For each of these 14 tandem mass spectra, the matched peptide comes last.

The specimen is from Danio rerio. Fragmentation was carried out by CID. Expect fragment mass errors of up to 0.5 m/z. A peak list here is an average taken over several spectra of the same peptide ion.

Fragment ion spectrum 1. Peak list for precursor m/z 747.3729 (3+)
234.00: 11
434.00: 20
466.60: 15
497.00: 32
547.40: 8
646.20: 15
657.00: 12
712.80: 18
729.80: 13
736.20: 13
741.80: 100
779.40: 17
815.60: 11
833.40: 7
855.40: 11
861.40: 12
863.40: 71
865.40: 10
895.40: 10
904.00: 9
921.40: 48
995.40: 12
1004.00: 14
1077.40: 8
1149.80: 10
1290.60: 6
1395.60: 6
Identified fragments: 234.00 = y2 | 434.00 = y4 | 497.00 = b5-H2O | 646.20 = y6 | 657.00 = y20+++ | 779.40 = y16++ | 833.40 = b9-H2O | 861.40 = y8 | 863.40 = y18++ | 895.40 = b19-NH3++ or b19-H2O++ | 904.00 = b19++ | 921.40 = y19++ | 995.40 = b21-NH3++ or b21-H2O++ | 1004.00 = b21++ | 1077.40 = y10 | 1290.60 = y13
Proposed peptide: EAAKDPAPAVAAASESKPDAESK
ID confidence: 0.90
Other candidates: n/a
PTMs: none
Bond coverage: 10 of 22
Protein match: Brain acid soluble protein 1 homolog (basp1, Q1RM09)
Residues the ladder does not order: E1-A3, P6-A7, P8-V10, S14-E15, S16-K17, P18-D19, A20-E21, S22-K23

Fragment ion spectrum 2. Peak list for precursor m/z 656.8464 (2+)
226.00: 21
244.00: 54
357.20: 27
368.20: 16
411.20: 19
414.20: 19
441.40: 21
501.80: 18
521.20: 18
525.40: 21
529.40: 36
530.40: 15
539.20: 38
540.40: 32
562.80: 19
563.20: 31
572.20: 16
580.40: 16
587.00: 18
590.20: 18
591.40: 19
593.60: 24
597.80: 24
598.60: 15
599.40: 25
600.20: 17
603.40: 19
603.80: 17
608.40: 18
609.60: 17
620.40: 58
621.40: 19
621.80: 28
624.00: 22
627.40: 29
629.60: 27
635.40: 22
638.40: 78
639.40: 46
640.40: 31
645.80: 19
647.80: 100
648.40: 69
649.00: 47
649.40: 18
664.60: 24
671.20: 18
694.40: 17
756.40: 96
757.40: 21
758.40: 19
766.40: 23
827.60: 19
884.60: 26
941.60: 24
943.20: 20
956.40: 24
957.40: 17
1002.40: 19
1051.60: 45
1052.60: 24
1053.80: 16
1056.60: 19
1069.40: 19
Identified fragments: 244.00 = y2 | 357.20 = y3 | 411.20 = b6-H2O | 414.20 = y9++ | 529.40 = y5 | 530.40 = y5 iso1 | 539.20 = b8-H2O | 638.40 = b9-H2O | 647.80 = p-H2O++ | 756.40 = y8 | 757.40 = y8 iso1 | 766.40 = b11-H2O | 827.60 = y9 | 884.60 = y10 | 941.60 = y11 | 956.40 = b13 | 957.40 = b13 iso1 | 1069.40 = b14
Proposed peptide: LGSGGGGAVGAGDIPK
ID confidence: 0.99
Other candidates: n/a
PTMs: none
Bond coverage: 7 of 15
Residues the ladder does not order: L1-G5, V9-A11, G12-D13, P15-K16

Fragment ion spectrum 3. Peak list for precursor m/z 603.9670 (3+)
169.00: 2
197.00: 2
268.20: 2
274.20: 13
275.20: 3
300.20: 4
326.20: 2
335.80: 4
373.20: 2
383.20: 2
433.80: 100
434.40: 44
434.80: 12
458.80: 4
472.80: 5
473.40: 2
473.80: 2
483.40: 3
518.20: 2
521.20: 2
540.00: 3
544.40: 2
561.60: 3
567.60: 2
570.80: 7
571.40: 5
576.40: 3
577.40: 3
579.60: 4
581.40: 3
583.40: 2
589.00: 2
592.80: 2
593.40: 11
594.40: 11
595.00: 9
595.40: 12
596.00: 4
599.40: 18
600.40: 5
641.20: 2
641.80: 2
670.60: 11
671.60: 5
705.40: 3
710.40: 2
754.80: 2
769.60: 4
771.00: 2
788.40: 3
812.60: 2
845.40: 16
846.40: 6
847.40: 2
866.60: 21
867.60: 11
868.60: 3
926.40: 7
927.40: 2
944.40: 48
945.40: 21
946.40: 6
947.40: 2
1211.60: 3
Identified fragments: 274.20 = y2 | 300.20 = y5++ | 335.80 = y6++ | 373.20 = a4 | 433.80 = y8++ | 472.80 = b9++ | 483.40 = y9++ | 570.80 = b11++ | 576.40 = y11++ | 581.40 = y5-H2O | 599.40 = y5 | 600.40 = y5 iso1 | 670.60 = y6 | 671.60 = y6 iso1 | 705.40 = y13++ | 769.60 = y7 | 788.40 = b7 | 812.60 = y15++ | 845.40 = b8 | 846.40 = b8 iso1 | 866.60 = y8 | 867.60 = y8 iso1 | 926.40 = b9-H2O | 927.40 = b9-H2O iso1 | 944.40 = b9 | 945.40 = b9 iso1 | 1211.60 = b12
Proposed peptide: DADVEEEGVPVAPLDVR
ID confidence: 0.99
Other candidates: n/a
PTMs: none
Bond coverage: 10 of 16
Residues the ladder does not order: D1-A2, D3-V4, P13-D15, V16-R17

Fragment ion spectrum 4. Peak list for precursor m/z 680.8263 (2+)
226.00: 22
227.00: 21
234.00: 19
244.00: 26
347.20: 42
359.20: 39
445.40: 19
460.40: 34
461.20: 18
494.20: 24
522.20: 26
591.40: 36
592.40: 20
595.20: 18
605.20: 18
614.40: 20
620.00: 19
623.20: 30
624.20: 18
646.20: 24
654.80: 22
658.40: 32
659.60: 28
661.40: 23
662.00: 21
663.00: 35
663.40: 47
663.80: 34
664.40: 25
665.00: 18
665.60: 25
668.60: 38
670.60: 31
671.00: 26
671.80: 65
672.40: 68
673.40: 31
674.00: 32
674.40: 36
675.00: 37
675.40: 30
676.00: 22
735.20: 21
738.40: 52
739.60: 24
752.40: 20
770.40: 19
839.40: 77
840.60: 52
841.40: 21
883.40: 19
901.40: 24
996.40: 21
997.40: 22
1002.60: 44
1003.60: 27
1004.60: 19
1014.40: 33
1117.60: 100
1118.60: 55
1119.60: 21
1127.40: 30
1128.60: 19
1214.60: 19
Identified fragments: 226.00 = b2-H2O | 234.00 = y2 | 244.00 = b2 | 347.20 = y3 | 359.20 = b3 | 460.40 = y4 | 494.20 = a4 | 522.20 = b4 | 591.40 = y5 | 605.20 = b5-H2O | 623.20 = b5 | 671.80 = p-H2O++ | 738.40 = y6 | 739.60 = y6 iso1 | 752.40 = b6-H2O | 770.40 = b6 | 839.40 = y7 | 840.60 = y7 iso1 | 883.40 = b7-H2O | 901.40 = b7 | 996.40 = b8-H2O | 997.40 = b8-NH3 | 1002.60 = y8 | 1003.60 = y8 iso1 | 1014.40 = b8 | 1117.60 = y9 | 1118.60 = y9 iso1 | 1127.40 = b9 | 1128.60 = b9 iso1 | 1214.60 = b10
Proposed peptide: DQDYTFMILSK
ID confidence: 0.99
Other candidates: n/a
PTMs: none
Bond coverage: 9 of 10
Residues the ladder does not order: D1-Q2

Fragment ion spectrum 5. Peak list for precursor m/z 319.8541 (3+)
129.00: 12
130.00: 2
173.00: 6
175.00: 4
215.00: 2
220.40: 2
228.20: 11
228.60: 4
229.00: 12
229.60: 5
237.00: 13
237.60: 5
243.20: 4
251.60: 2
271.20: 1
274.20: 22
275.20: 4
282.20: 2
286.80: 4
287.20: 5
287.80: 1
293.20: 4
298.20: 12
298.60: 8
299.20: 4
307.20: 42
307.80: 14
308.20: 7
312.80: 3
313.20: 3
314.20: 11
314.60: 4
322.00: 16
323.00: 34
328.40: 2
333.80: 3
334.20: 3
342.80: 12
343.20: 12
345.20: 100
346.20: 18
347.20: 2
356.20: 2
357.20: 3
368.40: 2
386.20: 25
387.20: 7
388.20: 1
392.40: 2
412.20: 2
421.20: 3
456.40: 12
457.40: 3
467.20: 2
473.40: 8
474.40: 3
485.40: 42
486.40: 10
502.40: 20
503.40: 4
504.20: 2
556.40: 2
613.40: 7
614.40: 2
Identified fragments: 237.00 = y4++ | 274.20 = y2 | 286.80 = y5++ | 298.20 = b6-H2O++ | 307.20 = b6++ | 314.20 = p-H2O+++ | 342.80 = b7++ | 345.20 = y3 | 386.20 = b4 | 387.20 = b4 iso1 | 473.40 = y4 | 474.40 = y4 iso1 | 485.40 = b5 | 486.40 = b5 iso1 | 613.40 = b6 | 614.40 = b6 iso1
Proposed peptide: KAADVQAVR
ID confidence: 0.99
Other candidates: n/a
PTMs: none
Bond coverage: 4 of 8
Residues the ladder does not order: K1-D4, V8-R9

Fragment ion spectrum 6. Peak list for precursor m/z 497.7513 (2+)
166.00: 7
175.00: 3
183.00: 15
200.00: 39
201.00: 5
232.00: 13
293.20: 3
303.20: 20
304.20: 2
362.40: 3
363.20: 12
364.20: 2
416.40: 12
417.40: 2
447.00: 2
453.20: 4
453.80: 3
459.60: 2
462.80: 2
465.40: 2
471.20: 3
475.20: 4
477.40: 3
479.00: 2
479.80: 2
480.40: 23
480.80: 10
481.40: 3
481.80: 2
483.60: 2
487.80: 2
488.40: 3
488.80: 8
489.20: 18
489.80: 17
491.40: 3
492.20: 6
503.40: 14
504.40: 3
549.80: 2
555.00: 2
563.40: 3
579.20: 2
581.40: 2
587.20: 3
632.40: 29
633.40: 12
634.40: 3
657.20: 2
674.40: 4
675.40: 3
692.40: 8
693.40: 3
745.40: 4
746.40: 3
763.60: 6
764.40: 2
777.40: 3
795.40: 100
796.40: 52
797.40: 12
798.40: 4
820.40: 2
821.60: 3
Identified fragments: 183.00 = b2-NH3 | 200.00 = b2 | 232.00 = y2 | 303.20 = y3 | 363.20 = b3 | 364.20 = b3 iso1 | 416.40 = y4 | 417.40 = y4 iso1 | 475.20 = b4-NH3 | 488.80 = p-H2O++ | 492.20 = b4 | 503.40 = y5 | 504.40 = y5 iso1 | 579.20 = b5 | 632.40 = y6 | 633.40 = y6 iso1 | 674.40 = b6-H2O | 692.40 = b6 | 693.40 = b6 iso1 | 745.40 = b7-H2O | 777.40 = y7-H2O | 795.40 = y7 | 796.40 = y7 iso1 | 820.40 = b8
Proposed peptide: AQYESLAGR
ID confidence: 0.99
Other candidates: n/a
PTMs: none
Bond coverage: 7 of 8
Residues the ladder does not order: A1-Q2

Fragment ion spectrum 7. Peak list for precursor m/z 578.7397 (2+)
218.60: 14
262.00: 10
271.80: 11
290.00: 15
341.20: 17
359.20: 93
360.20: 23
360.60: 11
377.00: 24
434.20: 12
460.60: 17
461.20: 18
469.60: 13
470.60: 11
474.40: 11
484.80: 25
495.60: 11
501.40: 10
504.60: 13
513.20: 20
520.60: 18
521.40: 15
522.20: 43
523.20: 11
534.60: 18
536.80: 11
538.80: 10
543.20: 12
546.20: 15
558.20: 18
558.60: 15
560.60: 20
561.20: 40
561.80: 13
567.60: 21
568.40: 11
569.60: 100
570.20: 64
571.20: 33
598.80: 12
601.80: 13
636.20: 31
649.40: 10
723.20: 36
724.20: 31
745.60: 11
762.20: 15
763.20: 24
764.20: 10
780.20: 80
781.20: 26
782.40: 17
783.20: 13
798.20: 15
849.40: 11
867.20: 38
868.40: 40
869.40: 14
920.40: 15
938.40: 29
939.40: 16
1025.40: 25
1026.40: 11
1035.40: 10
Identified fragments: 262.00 = y2 or a3 | 290.00 = b3 | 377.00 = b4 | 434.20 = b5 or y9++ | 469.60 = y10++ | 513.20 = y11++ | 569.60 = p-H2O++ | 723.20 = y7 | 762.20 = y8-H2O | 763.20 = y8-NH3 | 764.20 = y8-NH3 iso1 | 780.20 = y8 | 781.20 = y8 iso1 | 867.20 = y9 | 938.40 = y10 | 939.40 = y10 iso1 | 1025.40 = y11 | 1026.40 = y11 iso1
Proposed peptide: MSASGGSMEGSR
ID confidence: 0.99
Other candidates: n/a
PTMs: none
Bond coverage: 5 of 11
Residues the ladder does not order: G6-R12

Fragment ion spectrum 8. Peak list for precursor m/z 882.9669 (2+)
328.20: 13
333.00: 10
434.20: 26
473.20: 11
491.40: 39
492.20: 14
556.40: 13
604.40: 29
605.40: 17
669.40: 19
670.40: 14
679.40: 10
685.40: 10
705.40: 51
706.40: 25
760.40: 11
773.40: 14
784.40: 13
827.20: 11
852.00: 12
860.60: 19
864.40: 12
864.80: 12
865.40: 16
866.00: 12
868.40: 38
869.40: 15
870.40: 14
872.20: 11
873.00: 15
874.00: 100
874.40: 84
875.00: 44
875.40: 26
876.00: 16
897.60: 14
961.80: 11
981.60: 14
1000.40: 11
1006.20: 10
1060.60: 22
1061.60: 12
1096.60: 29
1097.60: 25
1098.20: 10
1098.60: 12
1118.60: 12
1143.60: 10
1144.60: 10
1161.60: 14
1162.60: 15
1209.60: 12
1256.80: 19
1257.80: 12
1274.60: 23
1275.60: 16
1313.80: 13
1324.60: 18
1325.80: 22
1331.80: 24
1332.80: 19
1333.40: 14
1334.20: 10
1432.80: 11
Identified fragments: 328.20 = b3 | 434.20 = y4 | 491.40 = y5 or y9++ | 556.40 = b5 | 604.40 = y6 | 669.40 = b6 | 705.40 = y7 | 706.40 = y7 iso1 | 784.40 = b7 | 868.40 = y8 | 869.40 = y8 iso1 | 874.00 = p-H2O++ | 897.60 = b8 | 981.60 = y9 | 1060.60 = b9 | 1061.60 = b9 iso1 | 1096.60 = y10 | 1097.60 = y10 iso1 | 1143.60 = b10-H2O | 1161.60 = b10 | 1209.60 = y11 | 1274.60 = b11 | 1275.60 = b11 iso1 | 1313.80 = b12-H2O | 1324.60 = y12 | 1331.80 = b12 | 1332.80 = b12 iso1 | 1432.80 = b13
Proposed peptide: LVDIDIDLYTLGTDAK
ID confidence: 0.99
Other candidates: n/a
PTMs: none
Bond coverage: 11 of 15
Residues the ladder does not order: L1-D3, D14-K16

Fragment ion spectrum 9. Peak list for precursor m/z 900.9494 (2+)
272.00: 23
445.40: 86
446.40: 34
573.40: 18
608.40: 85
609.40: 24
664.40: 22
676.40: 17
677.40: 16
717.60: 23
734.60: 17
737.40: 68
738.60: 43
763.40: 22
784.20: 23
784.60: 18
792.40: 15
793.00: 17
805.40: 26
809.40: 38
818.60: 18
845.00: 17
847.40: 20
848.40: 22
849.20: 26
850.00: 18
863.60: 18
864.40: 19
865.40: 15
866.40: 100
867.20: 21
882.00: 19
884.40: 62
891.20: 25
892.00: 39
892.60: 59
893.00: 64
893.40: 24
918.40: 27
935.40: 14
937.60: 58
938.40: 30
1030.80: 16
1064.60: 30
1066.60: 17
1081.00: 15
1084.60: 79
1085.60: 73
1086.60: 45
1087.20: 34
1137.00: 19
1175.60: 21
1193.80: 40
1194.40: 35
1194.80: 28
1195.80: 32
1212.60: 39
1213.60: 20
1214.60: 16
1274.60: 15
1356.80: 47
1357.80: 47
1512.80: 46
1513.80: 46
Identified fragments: 445.40 = y4 | 446.40 = y4 iso1 | 608.40 = y5 | 609.40 = y5 iso1 | 717.60 = b6 | 737.40 = y6 | 847.40 = b7-NH3 | 848.40 = y7-H2O | 864.40 = b7 | 866.40 = y7 | 892.00 = p-H2O++ | 935.40 = b8 | 937.60 = y8 | 938.40 = y8 iso1 | 1064.60 = b9 | 1066.60 = y9-H2O | 1084.60 = y9 | 1175.60 = b10-H2O | 1193.80 = b10 | 1212.60 = y10 | 1213.60 = y10 iso1 | 1356.80 = b11 | 1357.80 = b11 iso1 | 1512.80 = b13 | 1513.80 = b13 iso1
Proposed peptide: ISQFLQFAEEYGVNR
ID confidence: 0.99
Other candidates: n/a
PTMs: none
Bond coverage: 8 of 14
Residues the ladder does not order: I1-L5, G12-V13, N14-R15

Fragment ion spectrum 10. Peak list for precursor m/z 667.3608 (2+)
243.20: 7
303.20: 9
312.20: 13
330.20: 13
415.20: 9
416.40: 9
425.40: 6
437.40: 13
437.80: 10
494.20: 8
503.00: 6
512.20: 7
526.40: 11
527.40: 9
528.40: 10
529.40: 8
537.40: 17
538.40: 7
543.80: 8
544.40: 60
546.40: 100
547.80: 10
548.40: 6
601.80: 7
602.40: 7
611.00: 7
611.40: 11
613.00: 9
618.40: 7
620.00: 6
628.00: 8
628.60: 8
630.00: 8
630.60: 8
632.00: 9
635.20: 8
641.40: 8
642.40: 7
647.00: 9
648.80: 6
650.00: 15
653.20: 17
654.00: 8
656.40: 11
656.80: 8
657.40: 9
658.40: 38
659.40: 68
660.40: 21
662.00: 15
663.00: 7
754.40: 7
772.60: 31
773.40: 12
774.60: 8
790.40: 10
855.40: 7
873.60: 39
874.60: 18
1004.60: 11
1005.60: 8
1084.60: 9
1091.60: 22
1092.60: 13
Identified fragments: 243.20 = b2 | 303.20 = y2 | 312.20 = b3-H2O | 330.20 = b3 | 437.40 = y7++ | 503.00 = y8++ | 526.40 = y4-H2O | 544.40 = y4 | 546.40 = y9++ | 601.80 = y10-H2O++ | 611.00 = y10++ | 641.40 = y5-H2O | 658.40 = p-H2O++ | 659.40 = y5 | 660.40 = y5 iso1 | 754.40 = y6-H2O | 772.60 = y6 | 773.40 = y6 iso1 | 790.40 = b7 | 873.60 = y7 | 874.60 = y7 iso1 | 1004.60 = y8 | 1005.60 = y8 iso1 | 1091.60 = y9 | 1092.60 = y9 iso1
Proposed peptide: LESMTLDQLKR
ID confidence: 0.99
Other candidates: n/a
PTMs: none
Bond coverage: 8 of 10
Residues the ladder does not order: Q8-L9, K10-R11

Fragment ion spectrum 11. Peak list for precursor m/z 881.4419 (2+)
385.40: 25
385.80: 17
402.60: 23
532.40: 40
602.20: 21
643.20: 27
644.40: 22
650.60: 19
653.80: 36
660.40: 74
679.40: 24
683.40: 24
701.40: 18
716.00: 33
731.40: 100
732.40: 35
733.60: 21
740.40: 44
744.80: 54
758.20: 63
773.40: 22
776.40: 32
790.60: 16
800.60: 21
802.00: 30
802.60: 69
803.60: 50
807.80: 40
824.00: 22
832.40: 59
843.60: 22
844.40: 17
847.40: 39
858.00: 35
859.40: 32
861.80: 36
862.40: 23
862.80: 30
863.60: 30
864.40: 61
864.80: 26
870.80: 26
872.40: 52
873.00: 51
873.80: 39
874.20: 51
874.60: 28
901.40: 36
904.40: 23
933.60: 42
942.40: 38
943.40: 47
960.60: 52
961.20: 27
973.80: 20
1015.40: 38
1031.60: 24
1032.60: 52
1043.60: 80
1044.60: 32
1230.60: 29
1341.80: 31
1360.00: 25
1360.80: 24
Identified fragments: 385.40 = y3-H2O | 532.40 = y4 | 602.20 = b5-H2O | 660.40 = y5 | 701.40 = b6-H2O | 731.40 = y6 | 732.40 = y6 iso1 | 773.40 = b7-NH3 | 790.60 = b7 | 802.60 = y7 | 843.60 = b8-H2O | 872.40 = p-H2O++ | 901.40 = y8 | 960.60 = b9 | 1031.60 = b10 | 1043.60 = y10 | 1044.60 = y10 iso1 | 1230.60 = b12 | 1341.80 = y13 | 1360.00 = b13 | 1360.80 = b13 iso1
Proposed peptide: EYQAQVAAVAAQEQQK
ID confidence: 0.99
Other candidates: n/a
PTMs: none
Bond coverage: 9 of 15
Protein match: Leucine-rich repeat-containing protein 59 (lrrc59, Q6NWG1)
Residues the ladder does not order: E1-Q3, A4-V6, Q14-K16

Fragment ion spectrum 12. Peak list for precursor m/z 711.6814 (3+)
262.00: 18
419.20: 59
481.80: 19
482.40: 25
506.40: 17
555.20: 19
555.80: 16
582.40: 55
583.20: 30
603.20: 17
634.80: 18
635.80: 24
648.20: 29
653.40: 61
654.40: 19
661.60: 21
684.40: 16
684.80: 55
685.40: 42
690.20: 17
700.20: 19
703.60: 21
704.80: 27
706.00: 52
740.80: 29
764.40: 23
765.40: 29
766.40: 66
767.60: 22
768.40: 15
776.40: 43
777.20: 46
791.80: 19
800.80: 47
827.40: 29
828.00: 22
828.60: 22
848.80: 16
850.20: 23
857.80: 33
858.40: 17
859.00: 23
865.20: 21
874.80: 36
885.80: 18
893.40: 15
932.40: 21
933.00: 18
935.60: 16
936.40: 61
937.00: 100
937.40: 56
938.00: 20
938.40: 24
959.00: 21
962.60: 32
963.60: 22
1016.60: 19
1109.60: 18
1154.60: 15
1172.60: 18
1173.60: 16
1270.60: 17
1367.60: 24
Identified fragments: 419.20 = y3 | 481.80 = y8++ | 555.80 = y9++ | 582.40 = y4 | 634.80 = b11++ | 635.80 = y10++ | 648.20 = b6-H2O | 653.40 = y5 | 654.40 = y5 iso1 | 684.40 = b12++ | 706.00 = p-H2O+++ | 740.80 = b13++ | 765.40 = b7 | 766.40 = y6 | 767.60 = y6 iso1 | 776.40 = b14++ | 827.40 = y14++ | 857.80 = b15++ | 893.40 = y15++ | 936.40 = y16++ | 962.60 = y8 | 963.60 = y8 iso1 | 1109.60 = y9 | 1367.60 = b12
Proposed peptide: NFSMADVVC[Carbamidomethyl]FPVIAYFPR
ID confidence: 0.99
Other candidates: n/a
PTMs: carbamidomethylation on C9
Bond coverage: 12 of 17
Residues the ladder does not order: N1-F2, A5-V7, F16-R18

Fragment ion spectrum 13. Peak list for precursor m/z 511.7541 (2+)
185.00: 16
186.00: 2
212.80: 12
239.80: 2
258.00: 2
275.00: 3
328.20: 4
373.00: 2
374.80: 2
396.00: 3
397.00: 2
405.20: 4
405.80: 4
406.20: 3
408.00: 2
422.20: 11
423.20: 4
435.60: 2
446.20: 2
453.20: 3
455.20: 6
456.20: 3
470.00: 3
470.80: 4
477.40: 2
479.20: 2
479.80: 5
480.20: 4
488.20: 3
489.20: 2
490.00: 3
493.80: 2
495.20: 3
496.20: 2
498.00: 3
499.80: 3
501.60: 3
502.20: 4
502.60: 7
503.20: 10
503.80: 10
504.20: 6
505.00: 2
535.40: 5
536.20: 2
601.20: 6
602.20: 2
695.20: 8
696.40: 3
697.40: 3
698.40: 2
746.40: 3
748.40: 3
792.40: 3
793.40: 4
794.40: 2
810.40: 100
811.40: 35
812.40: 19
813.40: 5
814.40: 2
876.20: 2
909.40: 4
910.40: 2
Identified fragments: 185.00 = a2 | 212.80 = b2 | 328.20 = b3 | 405.20 = y3-NH3 | 422.20 = y3 | 423.20 = y3 iso1 | 488.20 = b4 | 535.40 = y4 | 601.20 = b5 | 602.20 = b5 iso1 | 695.20 = y5 | 748.40 = b6 | 792.40 = y6-H2O | 793.40 = y6-NH3 | 794.40 = y6-NH3 iso1 | 810.40 = y6 | 811.40 = y6 iso1 | 909.40 = y7 | 910.40 = y7 iso1
Proposed peptide: IVDC[Carbamidomethyl]LM[Oxidation]QK
ID confidence: 0.99
Other candidates: n/a
PTMs: carbamidomethylation on C4 and oxidation on M6
Bond coverage: 6 of 7
Residues the ladder does not order: Q7-K8

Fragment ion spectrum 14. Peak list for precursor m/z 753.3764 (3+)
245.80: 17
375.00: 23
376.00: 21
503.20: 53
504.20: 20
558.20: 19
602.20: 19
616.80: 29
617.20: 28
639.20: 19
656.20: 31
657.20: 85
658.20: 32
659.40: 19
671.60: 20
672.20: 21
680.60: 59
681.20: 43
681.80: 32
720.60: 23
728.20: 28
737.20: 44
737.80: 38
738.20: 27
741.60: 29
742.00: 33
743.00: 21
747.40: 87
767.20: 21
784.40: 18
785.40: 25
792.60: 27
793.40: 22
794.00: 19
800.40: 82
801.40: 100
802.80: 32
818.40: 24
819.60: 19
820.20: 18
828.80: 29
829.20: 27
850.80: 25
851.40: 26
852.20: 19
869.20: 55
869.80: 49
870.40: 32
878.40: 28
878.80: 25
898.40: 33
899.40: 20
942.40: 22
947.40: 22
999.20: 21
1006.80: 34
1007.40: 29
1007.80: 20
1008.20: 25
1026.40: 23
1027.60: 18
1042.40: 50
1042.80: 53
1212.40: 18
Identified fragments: 375.00 = y3 | 503.20 = y4 | 504.20 = y4 iso1 | 558.20 = b5 | 602.20 = y5 | 616.80 = y11++ | 639.20 = b6-H2O | 656.20 = b12++ | 657.20 = b6 | 658.20 = b6 iso1 | 680.60 = y12++ | 737.20 = y13++ | 747.40 = p-H2O+++ | 785.40 = b7 | 801.40 = y14++ | 818.40 = y7 | 828.80 = b15++ | 851.40 = y15++ | 878.40 = b16++ | 898.40 = b8 | 899.40 = b8 iso1 | 942.40 = b17++ | 947.40 = y8 | 1006.80 = b18++ | 1026.40 = b9 | 1027.60 = b9 iso1 | 1042.80 = b19++ | 1212.40 = b11
Proposed peptide: LESDLVQIQGEVEDTVQEAR
ID confidence: 0.99
Other candidates: n/a
PTMs: none
Bond coverage: 13 of 19
Residues the ladder does not order: L1-L5, G10-E11, D14-T15